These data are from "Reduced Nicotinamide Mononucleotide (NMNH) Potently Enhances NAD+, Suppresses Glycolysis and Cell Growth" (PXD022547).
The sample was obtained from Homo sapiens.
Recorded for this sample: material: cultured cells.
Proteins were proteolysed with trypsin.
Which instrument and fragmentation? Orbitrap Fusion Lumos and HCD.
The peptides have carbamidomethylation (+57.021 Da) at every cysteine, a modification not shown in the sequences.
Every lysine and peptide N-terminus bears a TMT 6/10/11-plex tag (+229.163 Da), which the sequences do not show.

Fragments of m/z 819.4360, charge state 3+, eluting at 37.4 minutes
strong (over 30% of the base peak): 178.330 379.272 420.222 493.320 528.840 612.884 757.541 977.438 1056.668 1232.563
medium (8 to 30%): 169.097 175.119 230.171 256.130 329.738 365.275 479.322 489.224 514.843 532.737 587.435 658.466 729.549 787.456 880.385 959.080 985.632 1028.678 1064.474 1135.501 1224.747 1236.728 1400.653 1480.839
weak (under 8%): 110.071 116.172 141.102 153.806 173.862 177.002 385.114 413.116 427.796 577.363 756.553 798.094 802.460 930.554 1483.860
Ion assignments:
* 141.102 = internal AP-CO
* 169.097 = internal AP
* 175.119 = y1
* 230.171 = intact tag
* 256.130 = internal PAS
* 329.738 = b2^2+
* 379.272 = b3^2+
* 420.222 = y4
* 427.796 = b4^2+
* 489.224 = y10^2+
* 493.320 = b5^2+
* 528.840 = b6^2+
* 532.737 = y11^2+
* 577.363 = b7^2+
* 587.435 = b1
* 612.884 = b8^2+
* 658.466 = b2
* 729.549 = a3
* 757.541 = b3
* 880.385 = y9
* 977.438 = y10
* 985.632 = b5
* 1028.678 = a6
* 1056.668 = b6
* 1064.474 = y11
* 1135.501 = y12
* 1224.747 = b8
* 1232.563 = y13
* 1400.653 = y15
Call: KAVPMAPAPASPGSSNDSSAR [0.99]
Modified residues: only the fixed ones
Molecular formula: C98[13C]8H176N28[15N]2O34S
Calculated mass: 2455.2895 Da
Precursor error: -1.4 ppm
Matched intensity: 72%
Bond coverage: 14 of 20
Protein match: Microtubule-associated protein 1S (MAP1S, Q66K74)